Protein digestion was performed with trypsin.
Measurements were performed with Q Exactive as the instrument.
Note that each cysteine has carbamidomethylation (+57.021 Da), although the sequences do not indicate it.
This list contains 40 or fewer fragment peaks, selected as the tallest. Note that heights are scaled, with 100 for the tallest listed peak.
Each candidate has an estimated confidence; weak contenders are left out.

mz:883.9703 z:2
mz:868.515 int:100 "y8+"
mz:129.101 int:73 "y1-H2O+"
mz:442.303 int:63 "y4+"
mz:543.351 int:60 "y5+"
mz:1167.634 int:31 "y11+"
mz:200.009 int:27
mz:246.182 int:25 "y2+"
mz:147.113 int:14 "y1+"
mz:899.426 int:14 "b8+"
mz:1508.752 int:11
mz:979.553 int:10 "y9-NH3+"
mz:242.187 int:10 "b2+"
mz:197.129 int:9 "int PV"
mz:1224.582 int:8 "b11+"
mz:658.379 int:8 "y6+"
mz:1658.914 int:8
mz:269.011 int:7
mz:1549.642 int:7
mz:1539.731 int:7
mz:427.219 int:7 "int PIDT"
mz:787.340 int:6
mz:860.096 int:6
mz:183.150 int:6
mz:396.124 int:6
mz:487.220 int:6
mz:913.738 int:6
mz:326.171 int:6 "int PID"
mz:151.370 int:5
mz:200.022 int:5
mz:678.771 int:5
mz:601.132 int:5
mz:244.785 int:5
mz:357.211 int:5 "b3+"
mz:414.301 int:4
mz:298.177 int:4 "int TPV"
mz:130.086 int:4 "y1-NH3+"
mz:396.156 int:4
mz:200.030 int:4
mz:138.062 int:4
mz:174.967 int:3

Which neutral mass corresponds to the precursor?
1765.926 Da, calculated as (m/z − 1.00728) × 2.

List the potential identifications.
IKDNEGNQPIDTPVVK
How sure: 99%

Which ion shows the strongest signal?
The ion observed at m/z 868.515 is y8+. It represents the last 8 residues (PIDTPVVK), charge 1+.

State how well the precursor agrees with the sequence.
By calculation the m/z is 883.9678, which means an error of +2.8 ppm.

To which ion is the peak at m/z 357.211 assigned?
The ion at m/z 357.211 is b3+, corresponding to the first 3 residues (IKD), charge 1+.

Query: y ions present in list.
y1, y2, y4, y5, y6, y8 and y11.